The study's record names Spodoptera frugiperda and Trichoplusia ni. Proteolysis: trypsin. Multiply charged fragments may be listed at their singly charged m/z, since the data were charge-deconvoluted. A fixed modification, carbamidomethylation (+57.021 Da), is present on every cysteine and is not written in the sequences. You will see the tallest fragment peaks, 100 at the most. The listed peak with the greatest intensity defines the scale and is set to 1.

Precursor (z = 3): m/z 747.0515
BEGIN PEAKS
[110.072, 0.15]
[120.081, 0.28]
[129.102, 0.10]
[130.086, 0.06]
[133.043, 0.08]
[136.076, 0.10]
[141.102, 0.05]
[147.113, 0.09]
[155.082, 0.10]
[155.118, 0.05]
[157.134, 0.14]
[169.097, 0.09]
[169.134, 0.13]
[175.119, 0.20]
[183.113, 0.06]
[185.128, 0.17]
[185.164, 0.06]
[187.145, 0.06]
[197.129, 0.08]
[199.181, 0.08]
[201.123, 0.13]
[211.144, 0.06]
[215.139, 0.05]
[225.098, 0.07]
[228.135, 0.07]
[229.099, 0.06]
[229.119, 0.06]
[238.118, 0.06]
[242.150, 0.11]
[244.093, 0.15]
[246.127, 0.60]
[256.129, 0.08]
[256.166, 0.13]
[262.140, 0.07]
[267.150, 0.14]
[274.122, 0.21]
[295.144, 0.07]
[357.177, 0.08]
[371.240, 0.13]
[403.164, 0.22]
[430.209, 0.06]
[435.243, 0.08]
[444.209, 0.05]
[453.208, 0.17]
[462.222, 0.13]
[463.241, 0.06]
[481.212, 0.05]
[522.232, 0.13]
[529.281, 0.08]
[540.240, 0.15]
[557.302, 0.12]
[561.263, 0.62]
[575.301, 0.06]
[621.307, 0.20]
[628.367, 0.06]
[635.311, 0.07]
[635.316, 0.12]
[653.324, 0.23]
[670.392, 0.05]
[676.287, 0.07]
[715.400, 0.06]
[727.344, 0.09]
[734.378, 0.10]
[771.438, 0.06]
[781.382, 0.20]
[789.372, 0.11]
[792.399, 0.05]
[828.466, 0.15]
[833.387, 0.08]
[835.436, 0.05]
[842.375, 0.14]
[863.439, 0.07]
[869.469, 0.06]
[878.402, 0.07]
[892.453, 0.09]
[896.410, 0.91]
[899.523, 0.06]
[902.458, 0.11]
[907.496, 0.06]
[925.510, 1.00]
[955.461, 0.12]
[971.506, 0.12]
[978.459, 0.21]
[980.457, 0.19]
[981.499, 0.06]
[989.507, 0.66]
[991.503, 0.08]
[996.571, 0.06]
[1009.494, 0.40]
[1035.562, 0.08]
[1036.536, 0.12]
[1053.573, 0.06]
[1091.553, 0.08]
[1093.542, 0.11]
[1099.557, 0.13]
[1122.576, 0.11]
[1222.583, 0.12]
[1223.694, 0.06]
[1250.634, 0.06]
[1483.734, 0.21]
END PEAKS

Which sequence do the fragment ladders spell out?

The precursor has m/z 747.0515 and charge 3+, which gives a neutral mass of 2238.133 Da.

y ions read from the C-terminal end; the starting point is water plus a proton (19.018):
y1 175.119: +156.101 = R
y(n) 621.307: +446.188 = an unresolved gap
y(n) 734.378: +113.071 = L/I
y(n) 835.436: +101.058 = T
y(n) 892.453: +57.017 = G
y(n) 989.507: +97.054 = P
From the last y ion to the whole peptide (MH+): 1249.63 = an unresolved gap

b series (read from the N-terminus; start 1.007, a proton):
b2 225.098: +224.091 = a mass that would fit H + S
b4 453.208: +228.110 = a mass that would fit D + L/I, or E + V, or M + P
b5 540.240: +87.032 = S
b6 653.324: +113.084 = L/I
b7 781.382: +128.058 = Q
b8 896.410: +115.028 = D
b9 1009.494: +113.084 = L/I
b10 1122.576: +113.082 = L/I
b11 1250.634: +128.058 = Q

The steps fix [224.091 Da][228.110 Da]SLQDLLQPGTL[446.188 Da]R, where a mass stands for residues that they leave open. L is written for L/I.

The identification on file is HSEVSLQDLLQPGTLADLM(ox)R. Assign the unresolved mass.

224.091 = HS (calculated 224.091)
228.110 = EV (calculated 228.111)
446.188 = ADLM(ox) (calculated 446.184)
The whole peptide comes to 2238.131 Da, against 2238.133 measured.

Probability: 99%
Labelled peaks: y1 = 175.12; y5 = 621.31; y6 = 734.38; y7 = 835.44; y8 = 892.45; y9 = 989.51; b2 = 225.10; b4 = 453.21; b5 = 540.24; b6 = 653.32; b7 = 781.38; b8 = 896.41; b9 = 1009.49; b10 = 1122.58; b11 = 1250.63; y3-CH4SO = 371.24; y5-CH4SO = 557.30; y6-CH4SO = 670.39; y7-CH4SO = 771.44; y9-CH4SO = 925.51; y10-CH4SO = 1053.57; y10-H2O = 1099.56; b5-H2O = 522.23; b6-H2O = 635.32; b8-H2O = 878.40; a9 = 981.50; int PGT-H2O = 238.12; int PGT = 256.13; int LQD = 357.18; int SLQD = 444.21; imm H = 110.07